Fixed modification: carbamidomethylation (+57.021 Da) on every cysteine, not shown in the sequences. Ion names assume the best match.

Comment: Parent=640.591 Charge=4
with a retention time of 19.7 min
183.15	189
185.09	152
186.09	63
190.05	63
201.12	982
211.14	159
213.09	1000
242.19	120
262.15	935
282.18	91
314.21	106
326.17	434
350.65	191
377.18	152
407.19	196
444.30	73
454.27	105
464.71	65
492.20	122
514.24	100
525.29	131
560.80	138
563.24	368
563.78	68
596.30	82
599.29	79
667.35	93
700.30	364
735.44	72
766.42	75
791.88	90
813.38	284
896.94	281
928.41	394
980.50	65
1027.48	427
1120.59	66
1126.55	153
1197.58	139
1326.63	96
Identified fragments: 262.15 y2; 377.18 y3; 492.20 y4; 563.24 y5; 700.30 y6; 350.65 y6++; 813.38 y7; 407.19 y7++; 928.41 y8; 464.71 y8++; 1027.48 y9; 514.24 y9++; 1126.55 y10; 563.78 y10++; 1197.58 y11; 599.29 y11++; 1326.63 y12; 791.88 y15++; 896.94 y17++; 201.12 b2; 314.21 b3; 183.15 int. IP-CO; 185.09 int. PD-CO; 186.09 int. GQ; 211.14 int. IP; 213.09 int. PD; 242.19 int. IK; 282.18 int. PLA; 326.17 int. IPD; 454.27 int. PDIK; 596.30 int. PLAGQE
First choice: SLIPDIKPLAGQEAVVDLHADDSR 0.99
Mods: none
Calculated mass: 2558.3340 Da
Bonds covered: 15 of 23
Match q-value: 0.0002
Protein: Apoptotic chromatin condensation inducer in the nucleus (ACIN1, Q9UKV3)
Location: 873-896
Organism: Homo sapiens
Residues the ladder does not order: S1-L2, P4-K7, P8-L9, A10-Q12, S23-R24

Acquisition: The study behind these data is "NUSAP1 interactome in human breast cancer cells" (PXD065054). The sample was obtained from Homo sapiens. The sample: strain: MDA-MB-231; material: cell lysate; genotype: stable Flag-NUSAP1 expression; health: triple-negative breast cancer; treatment: MG132; dose: 10 µM; time: 6 h; extract: anti-Flag immunoprecipitation. Digestion of the proteins employed trypsin. Instrument: Q Exactive HF; fragmentation: HCD.